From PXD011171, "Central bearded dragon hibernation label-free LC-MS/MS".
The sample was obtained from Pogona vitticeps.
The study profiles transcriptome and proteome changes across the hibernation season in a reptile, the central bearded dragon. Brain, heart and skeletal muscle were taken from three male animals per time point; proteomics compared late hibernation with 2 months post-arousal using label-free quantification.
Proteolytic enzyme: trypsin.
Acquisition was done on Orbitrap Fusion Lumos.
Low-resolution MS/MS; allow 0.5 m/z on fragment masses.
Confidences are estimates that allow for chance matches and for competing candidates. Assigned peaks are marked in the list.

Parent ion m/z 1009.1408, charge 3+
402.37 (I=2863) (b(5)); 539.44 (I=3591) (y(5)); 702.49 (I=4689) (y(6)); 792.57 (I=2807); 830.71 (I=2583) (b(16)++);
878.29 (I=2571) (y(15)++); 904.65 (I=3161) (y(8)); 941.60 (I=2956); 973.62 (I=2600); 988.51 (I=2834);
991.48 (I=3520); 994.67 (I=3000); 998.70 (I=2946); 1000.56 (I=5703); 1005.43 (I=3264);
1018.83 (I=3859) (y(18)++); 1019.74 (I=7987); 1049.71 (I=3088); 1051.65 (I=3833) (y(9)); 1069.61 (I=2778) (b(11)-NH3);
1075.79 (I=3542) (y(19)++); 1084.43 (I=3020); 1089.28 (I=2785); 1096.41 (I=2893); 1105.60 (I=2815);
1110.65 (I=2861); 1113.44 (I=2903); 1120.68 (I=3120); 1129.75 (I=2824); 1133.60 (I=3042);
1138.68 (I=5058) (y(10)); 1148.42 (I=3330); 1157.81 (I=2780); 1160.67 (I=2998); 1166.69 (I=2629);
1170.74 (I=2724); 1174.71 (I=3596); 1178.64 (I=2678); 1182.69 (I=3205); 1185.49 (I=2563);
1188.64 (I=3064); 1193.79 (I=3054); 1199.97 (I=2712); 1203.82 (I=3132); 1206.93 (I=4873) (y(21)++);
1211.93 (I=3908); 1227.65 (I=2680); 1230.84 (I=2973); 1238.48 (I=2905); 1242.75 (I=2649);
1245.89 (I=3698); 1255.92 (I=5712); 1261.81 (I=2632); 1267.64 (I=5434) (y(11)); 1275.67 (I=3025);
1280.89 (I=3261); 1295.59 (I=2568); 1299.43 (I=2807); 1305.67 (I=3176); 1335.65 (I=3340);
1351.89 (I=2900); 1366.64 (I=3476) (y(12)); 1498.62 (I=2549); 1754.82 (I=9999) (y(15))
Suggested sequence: SGDAAIVDM[Oxidation]IPGKPMC[Carbamidomethyl]VESFSDYPPLGR [very strong]
Molecular formula: C131H205N33O43S3
Mass error: -0.8 ppm
Share of listed intensity explained: 29%
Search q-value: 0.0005
Protein match: Elongation factor 1-alpha (EEF1A1, A0A6J0T3F0)
Position in protein: 396-423
Species: Pogona vitticeps
Precursor neutral mass: 3024.401 Da
Residues whose order the peaks leave open: S1-A5, I6-V7, D8-M9, P11-K13, P14-C16, S21-D22, P24-R28